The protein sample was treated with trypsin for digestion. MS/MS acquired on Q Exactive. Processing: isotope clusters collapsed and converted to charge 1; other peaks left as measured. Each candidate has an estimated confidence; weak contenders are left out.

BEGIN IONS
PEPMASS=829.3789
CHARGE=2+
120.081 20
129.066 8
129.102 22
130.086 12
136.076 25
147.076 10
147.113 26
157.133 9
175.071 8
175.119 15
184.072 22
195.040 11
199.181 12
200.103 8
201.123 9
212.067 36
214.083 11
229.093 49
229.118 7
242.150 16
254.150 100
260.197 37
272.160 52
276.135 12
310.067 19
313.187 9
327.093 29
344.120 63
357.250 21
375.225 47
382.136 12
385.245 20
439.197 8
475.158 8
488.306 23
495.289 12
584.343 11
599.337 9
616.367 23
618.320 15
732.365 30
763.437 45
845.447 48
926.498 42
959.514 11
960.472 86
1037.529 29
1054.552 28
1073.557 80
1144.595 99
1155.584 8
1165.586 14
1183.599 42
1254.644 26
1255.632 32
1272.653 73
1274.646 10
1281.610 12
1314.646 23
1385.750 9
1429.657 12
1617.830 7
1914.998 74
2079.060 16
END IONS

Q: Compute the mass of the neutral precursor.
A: 1656.743 Da = 2 × (m/z − 1.00728).

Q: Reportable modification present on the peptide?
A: Negative.

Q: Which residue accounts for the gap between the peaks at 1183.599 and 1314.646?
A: The two peaks differ by 131.047; this matches methionine (M), residue mass 131.040.

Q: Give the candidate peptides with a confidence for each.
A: NNDMEQYFQIDLK
Estimated confidence: near certain
Next best: none

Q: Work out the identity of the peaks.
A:
- immonium F, 120.081
- y1-18, 129.102
- y1-17, 130.086
- immonium Y, 136.076
- y1, 147.113
- b2-17, 212.067
- b2, 229.093
- y2, 260.197
- b3-17, 327.093
- b3, 344.120
- y3, 375.225
- internal QYF, 439.197
- b4, 475.158
- y4, 488.306
- y5-17, 599.337
- y5, 616.367
- y6, 763.437
- y7, 926.498
- y8-17, 1037.529
- y8, 1054.552
- y9-18, 1165.586
- y9, 1183.599
- y10, 1314.646
- y11, 1429.657

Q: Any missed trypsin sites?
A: Missed sites: 0.

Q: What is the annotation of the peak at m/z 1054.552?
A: Ion y8 is the peak at m/z 1054.552: the last 8 residues (QYFQIDLK), charge 1+.